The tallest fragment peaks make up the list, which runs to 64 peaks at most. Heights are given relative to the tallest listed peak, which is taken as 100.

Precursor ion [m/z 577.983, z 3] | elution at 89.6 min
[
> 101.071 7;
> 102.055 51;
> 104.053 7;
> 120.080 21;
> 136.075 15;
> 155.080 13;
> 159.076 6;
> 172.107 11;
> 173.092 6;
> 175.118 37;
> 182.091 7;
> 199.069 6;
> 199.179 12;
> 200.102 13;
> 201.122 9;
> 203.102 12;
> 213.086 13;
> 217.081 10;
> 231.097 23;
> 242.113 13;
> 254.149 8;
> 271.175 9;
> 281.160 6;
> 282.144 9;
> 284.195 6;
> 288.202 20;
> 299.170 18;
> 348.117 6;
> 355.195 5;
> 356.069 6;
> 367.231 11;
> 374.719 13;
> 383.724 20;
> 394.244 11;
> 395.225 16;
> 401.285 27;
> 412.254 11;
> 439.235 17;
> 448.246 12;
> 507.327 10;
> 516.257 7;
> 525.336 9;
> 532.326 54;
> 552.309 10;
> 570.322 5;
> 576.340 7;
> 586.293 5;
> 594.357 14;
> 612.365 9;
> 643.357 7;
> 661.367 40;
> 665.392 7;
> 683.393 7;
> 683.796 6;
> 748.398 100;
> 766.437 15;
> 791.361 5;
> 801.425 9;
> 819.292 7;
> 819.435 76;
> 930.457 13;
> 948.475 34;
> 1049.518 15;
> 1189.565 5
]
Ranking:
  QAVLLSATEASEMILR [99%]
Calculated monoisotopic mass: 1730.9237 Da | Cleavages seen: 14 of 15 | Order taken from the database: Q1-A2
Peaks accounted for: 101.071 a1; 102.055 Imm-E; 104.053 Imm-M; 155.080 internal-AT-H2O; 159.076 internal-SA; 172.107 a2; 173.092 internal-AT; 175.118 y1; 182.091 b2-H2O; 199.069 internal-SE-H2O; 200.102 b2; 201.122 internal-LS; 203.102 internal-TE-CO; 213.086 internal-TE-H2O; 217.081 internal-SE; 231.097 internal-TE; 271.175 a3; 281.160 b3-H2O; 282.144 b3-NH3; 284.195 internal-AVL; 288.202 y2; 299.170 b3; 394.244 b4-H2O; 395.225 b4-NH3; 401.285 y3; 412.254 b4; 507.327 b5-H2O; 516.257 y9-H2O²⁺; 525.336 b5; 532.326 y4; 594.357 b6-H2O; 612.365 b6; 643.357 y5-H2O; 661.367 y5; 665.392 b7-H2O; 748.398 y6; 766.437 b8-H2O; 801.425 y7-H2O; 819.435 y7; 948.475 y8; 1049.518 y9

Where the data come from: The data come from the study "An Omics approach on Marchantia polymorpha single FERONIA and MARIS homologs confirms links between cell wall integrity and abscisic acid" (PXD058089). The sample was obtained from Marchantia polymorpha. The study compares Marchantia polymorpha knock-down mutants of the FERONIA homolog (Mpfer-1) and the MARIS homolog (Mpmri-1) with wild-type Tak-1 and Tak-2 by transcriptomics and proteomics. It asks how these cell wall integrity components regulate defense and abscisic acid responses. Sample conditions: run type: fraction series; material: thallus with rhizoids; pooled conditions: Tak-1, Tak-2, Mpfer-1, Mpmri-1; extract: strong cation exchange fractionation; fraction: SCX fraction 7. The digest was prepared with trypsin. Fragment spectra were generated by HCD and measured on Q Exactive Plus.